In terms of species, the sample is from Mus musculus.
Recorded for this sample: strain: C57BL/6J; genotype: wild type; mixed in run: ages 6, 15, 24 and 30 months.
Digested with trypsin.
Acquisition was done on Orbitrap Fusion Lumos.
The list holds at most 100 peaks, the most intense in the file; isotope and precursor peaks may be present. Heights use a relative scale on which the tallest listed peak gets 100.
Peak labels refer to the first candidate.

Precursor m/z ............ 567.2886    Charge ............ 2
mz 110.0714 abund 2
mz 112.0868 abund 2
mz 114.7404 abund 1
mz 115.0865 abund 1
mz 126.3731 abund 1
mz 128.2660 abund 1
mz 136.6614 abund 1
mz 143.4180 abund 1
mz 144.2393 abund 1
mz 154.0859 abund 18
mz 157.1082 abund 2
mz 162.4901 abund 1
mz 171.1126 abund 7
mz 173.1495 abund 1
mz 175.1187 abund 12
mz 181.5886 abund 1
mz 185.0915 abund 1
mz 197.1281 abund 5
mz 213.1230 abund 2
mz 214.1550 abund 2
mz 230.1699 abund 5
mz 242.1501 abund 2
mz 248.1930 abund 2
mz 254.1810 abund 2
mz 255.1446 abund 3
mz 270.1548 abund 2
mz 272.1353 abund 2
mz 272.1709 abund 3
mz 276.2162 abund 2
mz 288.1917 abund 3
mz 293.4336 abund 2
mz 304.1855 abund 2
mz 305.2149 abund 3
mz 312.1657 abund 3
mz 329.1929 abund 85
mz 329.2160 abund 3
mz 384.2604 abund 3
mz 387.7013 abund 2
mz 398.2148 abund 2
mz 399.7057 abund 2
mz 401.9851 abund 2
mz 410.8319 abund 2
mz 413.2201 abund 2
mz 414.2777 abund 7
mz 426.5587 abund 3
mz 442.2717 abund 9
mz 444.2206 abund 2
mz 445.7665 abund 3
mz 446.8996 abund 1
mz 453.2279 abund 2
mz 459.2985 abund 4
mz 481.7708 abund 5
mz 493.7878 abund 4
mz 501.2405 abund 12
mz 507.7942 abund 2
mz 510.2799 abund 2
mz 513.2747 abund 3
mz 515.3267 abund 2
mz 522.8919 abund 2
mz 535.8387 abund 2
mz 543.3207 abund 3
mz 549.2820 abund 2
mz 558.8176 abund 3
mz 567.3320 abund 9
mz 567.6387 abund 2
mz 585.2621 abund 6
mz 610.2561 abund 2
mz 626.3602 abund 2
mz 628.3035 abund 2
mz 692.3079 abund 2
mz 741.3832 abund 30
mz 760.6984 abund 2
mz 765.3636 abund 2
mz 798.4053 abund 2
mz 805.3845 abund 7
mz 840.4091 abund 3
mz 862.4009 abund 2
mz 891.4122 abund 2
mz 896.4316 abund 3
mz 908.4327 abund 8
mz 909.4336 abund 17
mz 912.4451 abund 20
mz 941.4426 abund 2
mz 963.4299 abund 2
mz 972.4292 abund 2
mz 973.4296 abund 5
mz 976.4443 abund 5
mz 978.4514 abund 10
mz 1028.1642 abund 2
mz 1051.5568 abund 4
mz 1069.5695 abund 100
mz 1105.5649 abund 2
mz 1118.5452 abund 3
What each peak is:
mz,ion
175.1187,y1 +R
272.1709,y2 +P
329.1929,y3 +G
444.2206,y4 +D
692.3079,y6 +TM[+15.9949]
442.2717,b1 +[+304.2071]-H
543.3207,b2 +T
805.3845,b4 +M[+15.9949]D
862.4009,b5 +G
157.1082,y1-H2O
255.1446,y2-NH3
312.1657,y3-NH3
628.3035,y6-CH4SO
626.3602,b3-CH4SO
741.3832,b4-CH4SO
798.4053,b5-CH4SO
941.4426,b6-H2O
414.2777,a1
515.3267,a2
110.0714,imm(H)
112.0868,imm(R-NH3)
305.2149,tag ion
Peptide: [+304.2071]-HTM[+15.9949]DGPR, probability 99%
PTMs: a TMTpro tag on the N-terminus and oxidation on M3
Molecular formula: C40[13C]7H77N13[15N]2O15S
Theoretical neutral mass: 1132.5620 Da
Error: +0.6 ppm
Bond coverage: 6 of 6
Source protein: Heparan sulfate 2-O-sulfotransferase 1 (Hs2st1, Q8R3H7)